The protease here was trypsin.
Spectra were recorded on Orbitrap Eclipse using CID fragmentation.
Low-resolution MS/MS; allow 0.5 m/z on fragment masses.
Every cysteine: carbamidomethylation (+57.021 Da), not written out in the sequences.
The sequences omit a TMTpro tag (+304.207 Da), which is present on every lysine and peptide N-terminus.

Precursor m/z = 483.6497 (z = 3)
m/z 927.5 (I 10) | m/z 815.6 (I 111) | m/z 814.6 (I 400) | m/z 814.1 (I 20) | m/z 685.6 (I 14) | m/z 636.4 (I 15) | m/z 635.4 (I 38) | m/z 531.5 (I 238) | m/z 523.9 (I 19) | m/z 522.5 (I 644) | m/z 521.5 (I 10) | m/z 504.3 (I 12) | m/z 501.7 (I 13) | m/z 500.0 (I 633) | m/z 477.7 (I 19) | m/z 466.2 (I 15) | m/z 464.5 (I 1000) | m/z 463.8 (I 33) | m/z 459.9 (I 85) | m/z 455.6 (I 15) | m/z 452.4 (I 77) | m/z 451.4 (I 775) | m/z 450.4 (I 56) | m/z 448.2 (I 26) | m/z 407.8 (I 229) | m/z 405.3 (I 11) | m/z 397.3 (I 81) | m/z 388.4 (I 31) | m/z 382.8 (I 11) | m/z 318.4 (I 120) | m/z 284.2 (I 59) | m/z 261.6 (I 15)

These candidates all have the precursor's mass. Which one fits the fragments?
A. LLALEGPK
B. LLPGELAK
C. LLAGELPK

The answer is LLPGELAK, option B. Compare the matched b and y ions: 3 for A, 11 for B and 3 for C.

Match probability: 99%
Fragment assignments: b6^2 464.5, y1 451.4, y2 522.5, b7^2 500.0, b5 814.6, b2 531.5, b5^2 407.8, y3^2 318.4, b5 M+1 815.6, y6^2 459.9, y1 M+1 452.4, y3 635.4, y3 M+1 636.4